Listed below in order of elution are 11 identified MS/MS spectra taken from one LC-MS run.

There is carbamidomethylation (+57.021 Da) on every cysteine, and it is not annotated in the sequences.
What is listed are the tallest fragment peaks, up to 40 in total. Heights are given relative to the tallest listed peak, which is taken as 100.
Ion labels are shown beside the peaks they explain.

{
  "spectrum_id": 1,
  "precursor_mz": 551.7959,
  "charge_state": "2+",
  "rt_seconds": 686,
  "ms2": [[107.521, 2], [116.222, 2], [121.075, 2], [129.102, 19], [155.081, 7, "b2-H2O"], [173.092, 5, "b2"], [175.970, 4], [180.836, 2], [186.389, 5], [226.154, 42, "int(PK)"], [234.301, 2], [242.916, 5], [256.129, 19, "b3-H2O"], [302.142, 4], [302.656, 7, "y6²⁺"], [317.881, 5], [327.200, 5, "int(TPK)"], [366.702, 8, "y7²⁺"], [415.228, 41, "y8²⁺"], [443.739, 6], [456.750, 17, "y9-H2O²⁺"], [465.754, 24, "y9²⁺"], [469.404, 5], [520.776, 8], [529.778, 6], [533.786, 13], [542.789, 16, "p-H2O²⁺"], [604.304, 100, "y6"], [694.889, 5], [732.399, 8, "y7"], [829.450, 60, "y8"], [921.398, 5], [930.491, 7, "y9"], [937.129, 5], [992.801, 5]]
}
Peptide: ATTPKPASSSR
Match probability: 90%
Molecular formula: C45H79N15O17
Mass error: -0.5 ppm

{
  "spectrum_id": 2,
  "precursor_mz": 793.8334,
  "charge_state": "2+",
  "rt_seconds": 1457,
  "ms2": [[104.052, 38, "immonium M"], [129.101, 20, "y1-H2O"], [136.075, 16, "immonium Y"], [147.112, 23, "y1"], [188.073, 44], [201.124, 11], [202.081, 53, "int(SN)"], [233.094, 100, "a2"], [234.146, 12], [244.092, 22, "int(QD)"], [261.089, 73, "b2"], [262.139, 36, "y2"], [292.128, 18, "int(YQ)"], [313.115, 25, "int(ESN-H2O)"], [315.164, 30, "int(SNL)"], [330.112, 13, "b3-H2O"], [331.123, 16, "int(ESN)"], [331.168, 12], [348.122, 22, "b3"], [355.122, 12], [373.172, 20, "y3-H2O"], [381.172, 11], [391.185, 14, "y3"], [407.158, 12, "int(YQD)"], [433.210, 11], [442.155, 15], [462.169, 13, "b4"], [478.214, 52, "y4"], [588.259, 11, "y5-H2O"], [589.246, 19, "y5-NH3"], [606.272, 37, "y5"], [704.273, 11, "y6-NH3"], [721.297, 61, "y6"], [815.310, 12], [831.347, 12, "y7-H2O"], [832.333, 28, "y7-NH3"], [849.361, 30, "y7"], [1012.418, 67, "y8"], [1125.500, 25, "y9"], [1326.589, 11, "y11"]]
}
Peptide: MESNLYQDQSEDK
Match probability: 99%
Molecular formula: C64H99N17O28S
Mass error: -2.8 ppm

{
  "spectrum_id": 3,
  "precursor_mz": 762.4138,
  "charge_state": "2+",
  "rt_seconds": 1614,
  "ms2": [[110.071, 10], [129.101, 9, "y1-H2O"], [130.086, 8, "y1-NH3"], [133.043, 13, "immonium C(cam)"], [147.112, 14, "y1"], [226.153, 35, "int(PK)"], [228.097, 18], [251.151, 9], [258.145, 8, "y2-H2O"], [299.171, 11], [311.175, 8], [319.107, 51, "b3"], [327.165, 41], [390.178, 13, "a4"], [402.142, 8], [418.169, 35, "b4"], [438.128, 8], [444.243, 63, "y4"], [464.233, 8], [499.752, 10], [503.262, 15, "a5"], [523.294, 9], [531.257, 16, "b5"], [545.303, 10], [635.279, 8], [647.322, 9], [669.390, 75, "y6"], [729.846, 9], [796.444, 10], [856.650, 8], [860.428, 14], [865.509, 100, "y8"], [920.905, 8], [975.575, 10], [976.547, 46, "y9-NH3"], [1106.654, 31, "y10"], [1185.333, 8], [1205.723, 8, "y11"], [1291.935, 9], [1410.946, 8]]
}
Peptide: TGCVIQPVPKPAEK
Match probability: 99%
Molecular formula: C67H114N18O20S
Mass error: -3.1 ppm

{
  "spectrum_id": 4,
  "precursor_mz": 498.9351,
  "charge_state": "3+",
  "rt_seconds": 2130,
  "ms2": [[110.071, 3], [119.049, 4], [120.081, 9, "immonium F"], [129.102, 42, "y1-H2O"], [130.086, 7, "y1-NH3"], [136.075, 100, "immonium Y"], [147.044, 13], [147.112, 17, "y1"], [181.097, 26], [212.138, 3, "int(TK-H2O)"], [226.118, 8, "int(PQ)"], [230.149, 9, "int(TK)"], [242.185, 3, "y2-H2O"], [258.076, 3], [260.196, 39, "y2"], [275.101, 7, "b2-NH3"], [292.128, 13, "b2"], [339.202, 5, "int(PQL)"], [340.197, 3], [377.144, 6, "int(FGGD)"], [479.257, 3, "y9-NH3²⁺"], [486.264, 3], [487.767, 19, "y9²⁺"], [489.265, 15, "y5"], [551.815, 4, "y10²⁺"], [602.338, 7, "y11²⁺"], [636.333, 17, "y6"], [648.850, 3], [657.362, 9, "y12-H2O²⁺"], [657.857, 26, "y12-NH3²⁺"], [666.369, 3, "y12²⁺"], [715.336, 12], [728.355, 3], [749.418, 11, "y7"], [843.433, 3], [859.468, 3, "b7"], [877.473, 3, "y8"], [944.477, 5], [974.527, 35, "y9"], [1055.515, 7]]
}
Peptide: YQTKPQLFGGDIK
Match probability: 99%
Molecular formula: C69H107N17O20
Mass error: -2.9 ppm

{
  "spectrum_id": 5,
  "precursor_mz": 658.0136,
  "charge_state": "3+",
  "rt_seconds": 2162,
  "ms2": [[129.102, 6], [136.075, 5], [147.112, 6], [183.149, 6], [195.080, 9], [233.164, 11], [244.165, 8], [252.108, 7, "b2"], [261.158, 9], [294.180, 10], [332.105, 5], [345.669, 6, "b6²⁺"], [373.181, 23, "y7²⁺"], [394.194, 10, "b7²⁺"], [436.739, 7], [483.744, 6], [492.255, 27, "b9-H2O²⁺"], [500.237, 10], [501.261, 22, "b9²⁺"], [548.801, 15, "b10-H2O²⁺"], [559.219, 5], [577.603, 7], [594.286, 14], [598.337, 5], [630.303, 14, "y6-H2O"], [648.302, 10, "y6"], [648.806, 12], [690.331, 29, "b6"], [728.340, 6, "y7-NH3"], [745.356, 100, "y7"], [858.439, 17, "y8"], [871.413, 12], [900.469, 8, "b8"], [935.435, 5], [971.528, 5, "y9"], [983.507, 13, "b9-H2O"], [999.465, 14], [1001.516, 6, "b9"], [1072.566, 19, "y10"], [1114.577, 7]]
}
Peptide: NHPVNQPITILPNSASNR
Match probability: 90%
Molecular formula: C84H138N28O27
Mass error: -4.9 ppm

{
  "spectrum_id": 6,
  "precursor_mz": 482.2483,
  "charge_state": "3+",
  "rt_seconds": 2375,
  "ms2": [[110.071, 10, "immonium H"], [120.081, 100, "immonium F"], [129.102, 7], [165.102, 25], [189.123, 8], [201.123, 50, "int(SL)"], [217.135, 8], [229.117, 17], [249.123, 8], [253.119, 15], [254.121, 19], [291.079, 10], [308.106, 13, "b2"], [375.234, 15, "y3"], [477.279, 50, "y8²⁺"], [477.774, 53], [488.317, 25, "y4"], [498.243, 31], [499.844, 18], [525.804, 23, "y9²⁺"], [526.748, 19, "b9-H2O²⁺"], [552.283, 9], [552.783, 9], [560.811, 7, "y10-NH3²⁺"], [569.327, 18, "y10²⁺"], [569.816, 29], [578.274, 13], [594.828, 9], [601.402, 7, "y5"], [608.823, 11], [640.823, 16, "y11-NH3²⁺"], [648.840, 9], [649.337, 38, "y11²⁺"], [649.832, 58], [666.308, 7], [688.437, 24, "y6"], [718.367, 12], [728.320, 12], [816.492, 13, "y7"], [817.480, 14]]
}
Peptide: FCSPHQSLLSIR
Match probability: 99%
Molecular formula: C63H101N19O18S
Mass error: -4.3 ppm

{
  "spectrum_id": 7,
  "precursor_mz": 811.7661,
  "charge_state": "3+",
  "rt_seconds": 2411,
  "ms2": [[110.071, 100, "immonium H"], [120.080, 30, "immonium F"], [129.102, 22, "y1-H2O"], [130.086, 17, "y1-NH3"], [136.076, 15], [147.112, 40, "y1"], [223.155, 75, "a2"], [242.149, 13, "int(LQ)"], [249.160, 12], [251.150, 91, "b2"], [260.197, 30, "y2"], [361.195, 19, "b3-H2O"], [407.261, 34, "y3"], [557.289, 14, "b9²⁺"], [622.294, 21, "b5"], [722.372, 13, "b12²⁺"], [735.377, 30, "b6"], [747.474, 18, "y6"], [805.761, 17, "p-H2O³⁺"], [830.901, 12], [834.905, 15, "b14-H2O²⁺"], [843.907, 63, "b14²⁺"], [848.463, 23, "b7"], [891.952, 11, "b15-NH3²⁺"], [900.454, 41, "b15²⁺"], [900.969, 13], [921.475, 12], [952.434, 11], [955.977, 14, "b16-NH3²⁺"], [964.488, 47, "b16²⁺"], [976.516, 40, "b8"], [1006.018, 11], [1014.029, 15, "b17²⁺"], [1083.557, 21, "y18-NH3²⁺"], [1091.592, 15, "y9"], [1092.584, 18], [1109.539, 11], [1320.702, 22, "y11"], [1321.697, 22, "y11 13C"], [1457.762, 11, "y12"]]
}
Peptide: HLQQDILQHTQTQDLQVFLK
Match probability: 99%
Molecular formula: C108H173N31O33
Mass error: -1.9 ppm

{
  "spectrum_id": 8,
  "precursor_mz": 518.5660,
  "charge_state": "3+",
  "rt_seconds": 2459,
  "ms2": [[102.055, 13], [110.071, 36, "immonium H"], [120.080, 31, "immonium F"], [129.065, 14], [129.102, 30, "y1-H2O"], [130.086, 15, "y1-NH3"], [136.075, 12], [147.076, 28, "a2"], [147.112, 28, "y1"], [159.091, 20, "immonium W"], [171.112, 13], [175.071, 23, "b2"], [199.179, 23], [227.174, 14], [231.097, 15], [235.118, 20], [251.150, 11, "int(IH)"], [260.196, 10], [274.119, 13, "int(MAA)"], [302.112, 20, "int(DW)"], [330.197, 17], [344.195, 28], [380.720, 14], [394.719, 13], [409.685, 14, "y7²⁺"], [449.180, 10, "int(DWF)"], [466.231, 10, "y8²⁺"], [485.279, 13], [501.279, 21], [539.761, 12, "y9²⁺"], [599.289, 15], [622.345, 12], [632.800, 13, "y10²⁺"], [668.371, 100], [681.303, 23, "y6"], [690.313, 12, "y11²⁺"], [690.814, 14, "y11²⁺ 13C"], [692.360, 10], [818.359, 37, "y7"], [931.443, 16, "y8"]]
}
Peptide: SSDWFIHTCMAAK
Match probability: 99%
Molecular formula: C68H100N18O20S2
Mass error: -2.6 ppm

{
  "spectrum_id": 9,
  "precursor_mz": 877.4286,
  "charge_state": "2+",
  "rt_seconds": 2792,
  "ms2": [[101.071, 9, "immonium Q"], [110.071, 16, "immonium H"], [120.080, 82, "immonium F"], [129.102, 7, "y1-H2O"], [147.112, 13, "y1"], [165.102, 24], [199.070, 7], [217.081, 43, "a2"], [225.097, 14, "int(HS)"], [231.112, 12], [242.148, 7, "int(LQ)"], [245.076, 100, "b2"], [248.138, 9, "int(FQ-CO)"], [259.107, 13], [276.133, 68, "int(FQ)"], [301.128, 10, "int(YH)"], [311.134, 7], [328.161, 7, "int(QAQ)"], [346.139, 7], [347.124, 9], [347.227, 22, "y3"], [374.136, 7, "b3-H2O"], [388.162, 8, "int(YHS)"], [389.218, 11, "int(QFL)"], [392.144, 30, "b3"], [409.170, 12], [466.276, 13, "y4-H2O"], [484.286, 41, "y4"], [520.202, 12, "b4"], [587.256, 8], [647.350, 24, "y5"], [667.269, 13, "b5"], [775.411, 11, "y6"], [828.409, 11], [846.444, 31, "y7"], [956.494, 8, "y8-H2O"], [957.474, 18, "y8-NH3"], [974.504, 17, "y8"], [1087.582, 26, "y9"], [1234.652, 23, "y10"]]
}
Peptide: DEFQFLQAQYHSLK
Match probability: 99%
Molecular formula: C81H116N20O24
Mass error: -2.6 ppm

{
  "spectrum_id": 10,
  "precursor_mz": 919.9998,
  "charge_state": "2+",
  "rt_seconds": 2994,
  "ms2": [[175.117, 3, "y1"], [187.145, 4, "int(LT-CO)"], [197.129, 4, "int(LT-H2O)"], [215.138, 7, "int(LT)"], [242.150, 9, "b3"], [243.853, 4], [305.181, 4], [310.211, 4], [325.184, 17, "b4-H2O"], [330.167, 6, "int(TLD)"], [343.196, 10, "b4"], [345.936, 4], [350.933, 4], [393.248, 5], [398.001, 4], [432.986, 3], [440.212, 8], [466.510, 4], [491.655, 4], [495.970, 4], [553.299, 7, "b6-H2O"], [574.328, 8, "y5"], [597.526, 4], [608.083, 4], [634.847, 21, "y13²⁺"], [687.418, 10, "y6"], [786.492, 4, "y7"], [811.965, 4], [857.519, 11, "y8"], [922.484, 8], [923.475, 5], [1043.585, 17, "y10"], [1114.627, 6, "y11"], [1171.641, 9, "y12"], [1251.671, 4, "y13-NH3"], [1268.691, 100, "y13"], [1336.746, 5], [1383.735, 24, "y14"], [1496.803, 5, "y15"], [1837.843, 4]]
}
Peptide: GALTLDPGAGEAVLSAQLR
Match probability: 99%
Molecular formula: C79H135N23O27
Mass error: -2.6 ppm

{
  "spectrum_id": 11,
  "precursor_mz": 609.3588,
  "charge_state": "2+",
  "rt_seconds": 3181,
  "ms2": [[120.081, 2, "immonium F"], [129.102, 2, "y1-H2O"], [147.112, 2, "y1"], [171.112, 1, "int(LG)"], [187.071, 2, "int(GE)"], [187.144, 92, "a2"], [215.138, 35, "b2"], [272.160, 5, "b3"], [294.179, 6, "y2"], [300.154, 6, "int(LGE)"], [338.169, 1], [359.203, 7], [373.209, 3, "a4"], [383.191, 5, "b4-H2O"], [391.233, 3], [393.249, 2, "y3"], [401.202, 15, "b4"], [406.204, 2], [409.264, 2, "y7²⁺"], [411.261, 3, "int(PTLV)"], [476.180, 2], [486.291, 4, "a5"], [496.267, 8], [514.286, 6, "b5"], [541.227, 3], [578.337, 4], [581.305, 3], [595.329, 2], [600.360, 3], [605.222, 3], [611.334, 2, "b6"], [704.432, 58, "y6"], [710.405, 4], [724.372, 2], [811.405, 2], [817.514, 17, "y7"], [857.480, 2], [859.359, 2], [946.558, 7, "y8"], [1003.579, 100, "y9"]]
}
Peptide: TLGEIPTLVFK
Match probability: 99%
Molecular formula: C58H96N12O16
Mass error: -3.0 ppm

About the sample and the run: Sample details: run type: standard. For these spectra the fragmentation method was HCD. The peptides are synthetic standards.